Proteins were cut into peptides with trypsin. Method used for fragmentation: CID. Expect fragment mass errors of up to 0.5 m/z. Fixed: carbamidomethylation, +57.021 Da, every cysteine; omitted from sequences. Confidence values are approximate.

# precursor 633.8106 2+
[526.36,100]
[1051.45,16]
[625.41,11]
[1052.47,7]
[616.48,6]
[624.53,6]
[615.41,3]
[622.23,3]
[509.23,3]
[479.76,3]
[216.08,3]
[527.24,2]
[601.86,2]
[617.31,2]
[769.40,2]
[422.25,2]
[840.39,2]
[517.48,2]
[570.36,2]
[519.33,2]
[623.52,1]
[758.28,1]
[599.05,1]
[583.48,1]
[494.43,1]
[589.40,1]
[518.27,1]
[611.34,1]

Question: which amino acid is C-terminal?
Lysine [K].

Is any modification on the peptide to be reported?
Yes. Reportable: oxidation on M6.

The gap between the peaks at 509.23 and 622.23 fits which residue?
It works out to 113.00, which fits leucine or isoleucine (L/I) (residue mass 113.08).

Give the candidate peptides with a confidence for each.
  TNPNAM[Oxidation]LSFQK (prob. 99%)

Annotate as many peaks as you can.
b(2) 216.08
y(4) 509.23
y(9)++ 526.36
y(5) 622.23
b(7) 758.28
y(9) 1051.45
y(9) M+1 1052.47

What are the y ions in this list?
y4, y5 and y9.

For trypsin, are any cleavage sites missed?
No site was missed.

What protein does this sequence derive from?
phosphoenolpyruvate carboxykinase (GTP) (A0A8W8KGE8), residues 354 to 364; it is shared, with other genes numbering 2.